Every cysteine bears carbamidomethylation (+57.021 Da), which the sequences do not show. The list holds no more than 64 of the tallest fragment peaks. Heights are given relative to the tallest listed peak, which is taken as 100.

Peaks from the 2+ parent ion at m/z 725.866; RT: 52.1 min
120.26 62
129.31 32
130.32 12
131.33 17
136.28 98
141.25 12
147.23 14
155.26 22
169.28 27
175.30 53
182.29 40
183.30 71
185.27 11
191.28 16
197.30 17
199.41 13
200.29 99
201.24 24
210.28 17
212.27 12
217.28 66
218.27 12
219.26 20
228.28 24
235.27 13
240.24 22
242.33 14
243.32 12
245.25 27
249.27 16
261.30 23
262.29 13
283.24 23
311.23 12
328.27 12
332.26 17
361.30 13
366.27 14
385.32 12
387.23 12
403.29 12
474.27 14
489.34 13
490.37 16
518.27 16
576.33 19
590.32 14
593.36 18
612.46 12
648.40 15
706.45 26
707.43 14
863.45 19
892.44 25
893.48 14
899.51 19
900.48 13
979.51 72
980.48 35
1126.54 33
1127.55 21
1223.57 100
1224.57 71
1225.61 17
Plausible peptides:
* QVPFSGEIW(+3.99)IDR, probability 90%
Protein: Glutamine--tRNA ligase (glnS, Q8X9H8); Residues: 379-390; Protein's organism: Escherichia coli; Neutral mass: 1449.717 Da
Peaks accounted for:
ion	m/z
Imm-F	120.26
y_1	175.30
a_2	200.29
b_2	228.28
y_3	403.29
y_8(2+)	490.37
y_4-NH3	576.33
y_4	593.36
y_10(2+)	612.46
y_5	706.45
y_5 isotope	707.43
y_7	892.44
y_7 isotope	893.48
y_8	979.51
y_8 isotope	980.48
y_9	1126.54
y_9 isotope	1127.55
y_10	1223.57
y_10 isotope	1224.57

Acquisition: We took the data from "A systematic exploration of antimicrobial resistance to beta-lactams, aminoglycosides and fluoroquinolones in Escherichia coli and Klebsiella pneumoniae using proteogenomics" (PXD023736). The sample is from Escherichia coli. Sample details: material: cell pellet; medium: Mueller-Hinton II broth; time: overnight culture. The proteins had been digested by trypsin. Note that the data were acquired on Orbitrap Fusion Lumos with HCD fragmentation. Fragment masses are of low resolution, good to about 0.5 m/z.